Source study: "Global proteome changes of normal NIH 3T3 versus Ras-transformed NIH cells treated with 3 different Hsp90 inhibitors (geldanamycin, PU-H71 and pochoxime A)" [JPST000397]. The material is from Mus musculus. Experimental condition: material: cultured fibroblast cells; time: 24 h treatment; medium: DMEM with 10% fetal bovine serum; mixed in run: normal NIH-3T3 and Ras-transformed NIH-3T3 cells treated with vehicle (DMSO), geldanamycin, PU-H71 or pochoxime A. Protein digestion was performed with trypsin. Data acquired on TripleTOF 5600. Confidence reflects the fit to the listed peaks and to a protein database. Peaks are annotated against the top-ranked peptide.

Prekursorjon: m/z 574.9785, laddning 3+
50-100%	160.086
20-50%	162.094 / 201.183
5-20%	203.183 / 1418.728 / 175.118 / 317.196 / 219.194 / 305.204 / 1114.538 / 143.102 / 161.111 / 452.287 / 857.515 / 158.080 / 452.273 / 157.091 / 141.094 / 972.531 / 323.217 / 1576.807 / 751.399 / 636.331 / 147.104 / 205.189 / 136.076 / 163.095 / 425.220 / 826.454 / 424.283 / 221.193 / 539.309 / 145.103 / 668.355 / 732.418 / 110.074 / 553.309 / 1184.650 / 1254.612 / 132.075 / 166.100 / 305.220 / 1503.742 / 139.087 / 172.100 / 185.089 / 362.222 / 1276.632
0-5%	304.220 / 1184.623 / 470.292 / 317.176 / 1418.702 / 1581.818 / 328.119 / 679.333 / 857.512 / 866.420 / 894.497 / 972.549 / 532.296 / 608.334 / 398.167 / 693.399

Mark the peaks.
136.076 = imm. Y, 175.118 = y1, 424.283 = a1, 425.220 = y3, 452.287 = b1, 539.309 = b2, 636.331 = y8(2+), 751.399 = b4, 857.515 = y4, 866.420 = b5, 972.549 = y5, 1184.623 = y7, 1254.612 = y8-17

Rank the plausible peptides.
[iTRAQ8plex]-FSPDDK[iTRAQ8plex]YSR
Estimated probability: 0.99
Alternatives: none

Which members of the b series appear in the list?
b1, b2, b4 and b5.

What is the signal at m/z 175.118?
mz=175.118; ion=y1; description=the last residue (R), charge 1+

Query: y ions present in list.
y1, y3, y4, y5, y7 and y8.

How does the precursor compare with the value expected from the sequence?
That is an error of -3.6 ppm, since the calculated m/z is 574.9805.